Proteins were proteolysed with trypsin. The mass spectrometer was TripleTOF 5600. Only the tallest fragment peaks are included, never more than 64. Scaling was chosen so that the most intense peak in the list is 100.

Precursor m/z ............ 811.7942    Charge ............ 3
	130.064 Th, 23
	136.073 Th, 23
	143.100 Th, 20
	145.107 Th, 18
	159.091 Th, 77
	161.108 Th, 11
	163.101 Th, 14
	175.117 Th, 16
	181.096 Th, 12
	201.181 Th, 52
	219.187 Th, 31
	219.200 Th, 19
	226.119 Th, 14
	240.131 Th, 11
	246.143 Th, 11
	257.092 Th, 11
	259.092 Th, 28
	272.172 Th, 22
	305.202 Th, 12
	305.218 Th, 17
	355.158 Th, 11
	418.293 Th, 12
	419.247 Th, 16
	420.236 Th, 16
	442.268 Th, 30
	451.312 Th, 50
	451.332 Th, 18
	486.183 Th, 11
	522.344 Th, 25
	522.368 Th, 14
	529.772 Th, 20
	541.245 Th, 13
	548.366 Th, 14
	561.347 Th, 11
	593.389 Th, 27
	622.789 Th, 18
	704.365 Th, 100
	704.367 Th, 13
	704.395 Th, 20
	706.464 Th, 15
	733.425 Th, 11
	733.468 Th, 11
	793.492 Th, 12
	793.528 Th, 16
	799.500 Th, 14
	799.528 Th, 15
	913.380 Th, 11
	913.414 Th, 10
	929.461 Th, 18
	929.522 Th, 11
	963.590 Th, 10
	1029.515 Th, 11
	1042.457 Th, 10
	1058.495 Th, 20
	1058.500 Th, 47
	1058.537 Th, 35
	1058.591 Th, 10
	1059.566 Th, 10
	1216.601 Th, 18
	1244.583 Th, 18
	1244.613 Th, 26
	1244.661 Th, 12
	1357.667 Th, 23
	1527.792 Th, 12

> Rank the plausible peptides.
[+304.2054]-HFDPQEWILGLSLAAK[+304.2054] - 99%

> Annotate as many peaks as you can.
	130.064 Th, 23 ?
	136.073 Th, 23 ?
	143.100 Th, 20 ?
	145.107 Th, 18 ?
	159.091 Th, 77 imm W
	161.108 Th, 11 ?
	163.101 Th, 14 ?
	175.117 Th, 16 ?
	181.096 Th, 12 ?
	201.181 Th, 52 ?
	219.187 Th, 31 ?
	219.200 Th, 19 ?
	226.119 Th, 14 ?
	240.131 Th, 11 ?
	246.143 Th, 11 ?
	257.092 Th, 11 ?
	259.092 Th, 28 ?
	272.172 Th, 22 ?
	305.202 Th, 12 ?
	305.218 Th, 17 ?
	355.158 Th, 11 internal-PQE
	418.293 Th, 12 ?
	419.247 Th, 16 ?
	420.236 Th, 16 ?
	442.268 Th, 30 b1
	451.312 Th, 50 y1
	451.332 Th, 18 ?
	486.183 Th, 11 ?
	522.344 Th, 25 y2
	522.368 Th, 14 ?
	529.772 Th, 20 b6++
	541.245 Th, 13 ?
	548.366 Th, 14 ?
	561.347 Th, 11 a2
	593.389 Th, 27 y3
	622.789 Th, 18 b7++
	704.365 Th, 100 ?
	704.367 Th, 13 b3
	704.395 Th, 20 ?
	706.464 Th, 15 y4
	733.425 Th, 11 ?
	733.468 Th, 11 ?
	793.492 Th, 12 y5
	793.528 Th, 16 ?
	799.500 Th, 14 ?
	799.528 Th, 15 ?
	913.380 Th, 11 ?
	913.414 Th, 10 ?
	929.461 Th, 18 b5
	929.522 Th, 11 ?
	963.590 Th, 10 y7
	1029.515 Th, 11 ?
	1042.457 Th, 10 ?
	1058.495 Th, 20 ?
	1058.500 Th, 47 ?
	1058.537 Th, 35 b6
	1058.591 Th, 10 ?
	1059.566 Th, 10 ?
	1216.601 Th, 18 a7
	1244.583 Th, 18 ?
	1244.613 Th, 26 b7
	1244.661 Th, 12 ?
	1357.667 Th, 23 b8
	1527.792 Th, 12 b10

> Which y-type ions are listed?
y1, y2, y3, y4, y5 and y7.

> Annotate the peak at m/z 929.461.
m/z: 929.461 | Ion: b5 | Description: the first 5 residues (HFDPQ), charge 1+